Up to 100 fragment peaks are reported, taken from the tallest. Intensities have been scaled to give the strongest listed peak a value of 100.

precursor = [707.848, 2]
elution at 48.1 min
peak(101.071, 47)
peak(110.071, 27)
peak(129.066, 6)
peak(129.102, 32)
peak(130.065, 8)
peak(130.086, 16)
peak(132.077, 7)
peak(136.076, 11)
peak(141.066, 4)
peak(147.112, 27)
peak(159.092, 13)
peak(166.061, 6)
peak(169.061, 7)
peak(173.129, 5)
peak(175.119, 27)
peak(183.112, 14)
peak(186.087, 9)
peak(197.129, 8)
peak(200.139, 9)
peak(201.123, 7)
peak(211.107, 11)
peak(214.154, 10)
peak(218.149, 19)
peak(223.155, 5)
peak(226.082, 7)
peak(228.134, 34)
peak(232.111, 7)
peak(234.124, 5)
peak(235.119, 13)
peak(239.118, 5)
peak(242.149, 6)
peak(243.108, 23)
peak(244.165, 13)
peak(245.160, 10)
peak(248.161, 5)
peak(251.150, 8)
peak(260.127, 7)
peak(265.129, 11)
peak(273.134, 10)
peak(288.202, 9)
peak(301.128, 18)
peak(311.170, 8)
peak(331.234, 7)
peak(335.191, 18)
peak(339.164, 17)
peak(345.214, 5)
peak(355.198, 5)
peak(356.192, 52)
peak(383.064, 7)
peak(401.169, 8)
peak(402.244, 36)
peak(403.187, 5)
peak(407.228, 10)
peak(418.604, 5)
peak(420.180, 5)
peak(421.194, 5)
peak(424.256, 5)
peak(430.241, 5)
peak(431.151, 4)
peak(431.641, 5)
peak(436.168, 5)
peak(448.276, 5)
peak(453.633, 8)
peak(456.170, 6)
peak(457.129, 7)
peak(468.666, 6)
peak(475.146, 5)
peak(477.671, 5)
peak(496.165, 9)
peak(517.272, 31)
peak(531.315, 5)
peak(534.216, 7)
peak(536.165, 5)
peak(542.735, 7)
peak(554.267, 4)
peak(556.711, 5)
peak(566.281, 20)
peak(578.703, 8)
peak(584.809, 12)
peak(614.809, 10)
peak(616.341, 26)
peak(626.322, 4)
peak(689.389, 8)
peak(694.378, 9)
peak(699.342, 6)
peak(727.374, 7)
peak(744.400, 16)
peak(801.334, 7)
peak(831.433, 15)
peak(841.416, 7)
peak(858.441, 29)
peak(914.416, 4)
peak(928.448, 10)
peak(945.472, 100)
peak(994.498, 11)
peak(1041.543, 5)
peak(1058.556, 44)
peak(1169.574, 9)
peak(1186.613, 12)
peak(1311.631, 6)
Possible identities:
1) WPHYHYAELAK | near certain
Formula: C69H91N17O16
Theoretical neutral mass: 1413.6830 Da
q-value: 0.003
Order not fixed by the main ion series: A7-E8
Annotation:
y1 +K: 147.112
y2 +A: 218.149
y3 +L: 331.234
y5 +AE: 531.315
y6 +Y: 694.378
y7 +H: 831.433
y8 +Y: 994.498
y9++ +H: 566.281
y10++ +P: 614.809
b3 +WPH: 421.194
b8++: 542.735
y1-H2O: 129.102
y1-NH3: 130.086
y2-H2O: 200.139
y2-NH3: 201.123
b3-H2O: 403.187
p-NH3++: 699.342
immonium H: 110.071
immonium Y: 136.076
immonium W: 159.092

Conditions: Proteolysis: trypsin. Which instrument and fragmentation? Q Exactive HF and HCD.